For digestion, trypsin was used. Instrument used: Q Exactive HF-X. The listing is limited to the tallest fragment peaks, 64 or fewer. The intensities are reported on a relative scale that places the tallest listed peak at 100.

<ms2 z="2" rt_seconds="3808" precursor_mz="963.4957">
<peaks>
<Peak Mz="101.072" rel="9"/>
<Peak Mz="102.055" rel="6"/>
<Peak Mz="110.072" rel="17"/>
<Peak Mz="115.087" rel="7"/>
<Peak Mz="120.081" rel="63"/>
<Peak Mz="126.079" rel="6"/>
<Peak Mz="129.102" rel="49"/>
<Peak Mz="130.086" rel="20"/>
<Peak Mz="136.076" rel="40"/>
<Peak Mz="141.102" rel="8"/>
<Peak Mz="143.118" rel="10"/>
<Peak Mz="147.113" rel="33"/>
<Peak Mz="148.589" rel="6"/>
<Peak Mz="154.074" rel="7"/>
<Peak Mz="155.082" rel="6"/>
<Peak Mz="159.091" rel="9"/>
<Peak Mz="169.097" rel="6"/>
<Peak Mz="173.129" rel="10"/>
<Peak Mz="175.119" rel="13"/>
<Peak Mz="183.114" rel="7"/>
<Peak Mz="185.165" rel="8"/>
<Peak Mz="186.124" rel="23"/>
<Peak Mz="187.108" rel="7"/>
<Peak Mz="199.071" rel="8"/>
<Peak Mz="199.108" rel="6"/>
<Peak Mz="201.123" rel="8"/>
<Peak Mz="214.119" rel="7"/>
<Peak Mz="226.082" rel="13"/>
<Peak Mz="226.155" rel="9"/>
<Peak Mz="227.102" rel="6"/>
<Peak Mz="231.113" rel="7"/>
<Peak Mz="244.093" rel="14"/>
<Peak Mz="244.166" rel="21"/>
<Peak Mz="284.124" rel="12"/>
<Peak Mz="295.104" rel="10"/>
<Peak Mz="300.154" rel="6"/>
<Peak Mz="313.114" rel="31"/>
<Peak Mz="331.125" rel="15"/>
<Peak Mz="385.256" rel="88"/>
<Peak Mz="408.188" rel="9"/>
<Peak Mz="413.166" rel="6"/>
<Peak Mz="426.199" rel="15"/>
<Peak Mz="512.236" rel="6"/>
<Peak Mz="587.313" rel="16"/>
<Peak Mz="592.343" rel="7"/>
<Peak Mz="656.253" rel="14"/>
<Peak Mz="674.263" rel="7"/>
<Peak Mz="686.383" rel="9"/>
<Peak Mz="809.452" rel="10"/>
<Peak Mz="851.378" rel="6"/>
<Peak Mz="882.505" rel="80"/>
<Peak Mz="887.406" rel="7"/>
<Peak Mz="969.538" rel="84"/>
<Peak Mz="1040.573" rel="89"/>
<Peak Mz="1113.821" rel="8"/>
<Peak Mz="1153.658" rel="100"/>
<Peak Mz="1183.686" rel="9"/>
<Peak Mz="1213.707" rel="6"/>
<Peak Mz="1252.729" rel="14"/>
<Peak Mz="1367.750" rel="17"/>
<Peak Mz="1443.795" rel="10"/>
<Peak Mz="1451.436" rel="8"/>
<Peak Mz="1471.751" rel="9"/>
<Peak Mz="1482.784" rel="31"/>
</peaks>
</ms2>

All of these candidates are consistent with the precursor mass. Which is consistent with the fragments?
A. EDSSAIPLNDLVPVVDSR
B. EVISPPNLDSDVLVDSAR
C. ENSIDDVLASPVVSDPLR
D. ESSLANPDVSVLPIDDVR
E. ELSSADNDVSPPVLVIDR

C = ENSIDDVLASPVVSDPLR. Ion matches (b and y): 1 for A, 1 for B, 14 for C, 1 for D and 1 for E.

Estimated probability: 99%
Matched peaks: 1153.658 y(11); 1040.573 y(10); 385.256 y(3); 969.538 y(9); 882.505 y(8); 1482.784 y(14); 313.114 b(3)-H2O; 1367.750 y(13); 587.313 y(5); 331.125 b(3); 426.199 b(4)-H2O; 656.253 b(6)-H2O; 1252.729 y(12); 244.093 b(2); 226.082 b(2)-H2O; 175.119 y(1); 173.129 internal SI-CO; 686.383 y(6); 201.123 internal SI; 674.263 b(6); 187.108 internal VS; 183.114 internal SI-H2O; 102.055 a(1); 169.097 internal VS-H2O